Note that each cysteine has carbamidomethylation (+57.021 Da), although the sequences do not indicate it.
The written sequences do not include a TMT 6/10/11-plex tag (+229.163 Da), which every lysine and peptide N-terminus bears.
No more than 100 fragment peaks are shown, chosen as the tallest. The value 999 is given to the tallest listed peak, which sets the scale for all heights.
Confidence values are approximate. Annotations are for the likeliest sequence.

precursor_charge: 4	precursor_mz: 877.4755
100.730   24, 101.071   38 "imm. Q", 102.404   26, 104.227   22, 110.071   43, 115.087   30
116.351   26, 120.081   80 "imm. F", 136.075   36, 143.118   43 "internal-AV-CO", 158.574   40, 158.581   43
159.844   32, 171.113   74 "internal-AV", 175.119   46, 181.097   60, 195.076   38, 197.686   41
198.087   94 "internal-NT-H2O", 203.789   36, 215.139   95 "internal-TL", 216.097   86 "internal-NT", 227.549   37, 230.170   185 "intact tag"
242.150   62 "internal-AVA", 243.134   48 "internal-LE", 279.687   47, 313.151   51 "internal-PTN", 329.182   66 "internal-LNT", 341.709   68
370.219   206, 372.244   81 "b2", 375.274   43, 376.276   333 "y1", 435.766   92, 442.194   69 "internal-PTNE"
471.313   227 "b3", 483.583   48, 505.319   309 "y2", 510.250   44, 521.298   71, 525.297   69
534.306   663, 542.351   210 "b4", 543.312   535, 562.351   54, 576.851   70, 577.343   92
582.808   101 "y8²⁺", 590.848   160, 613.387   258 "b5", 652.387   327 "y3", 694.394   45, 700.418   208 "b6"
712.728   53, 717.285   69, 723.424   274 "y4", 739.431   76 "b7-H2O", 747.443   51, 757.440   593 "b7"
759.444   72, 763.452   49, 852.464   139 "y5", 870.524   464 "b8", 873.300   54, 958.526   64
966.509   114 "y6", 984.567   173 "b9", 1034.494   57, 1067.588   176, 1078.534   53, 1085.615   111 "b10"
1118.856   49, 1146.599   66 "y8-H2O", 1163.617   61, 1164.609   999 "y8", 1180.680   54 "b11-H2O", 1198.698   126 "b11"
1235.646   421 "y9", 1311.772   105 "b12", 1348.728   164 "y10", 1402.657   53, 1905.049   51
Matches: {"AAVAASGLNTLLEGDGQFTLLAPTNEAFEK": "secure, 99%"}
Explained intensity: 65%
Bond coverage: 20 of 29
Protein match: Transforming growth factor-beta-induced protein ig-h3 (TGFBI, A0ABI7XWC1)
Protein positions: 258-287
Organism: Felis catus
Observed mass: 3505.873 Da

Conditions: The sample was taken from Felis catus. Recorded for this sample: material: kidney medulla. The digestion used trypsin. Tandem mass spectra were obtained on Orbitrap Fusion Lumos.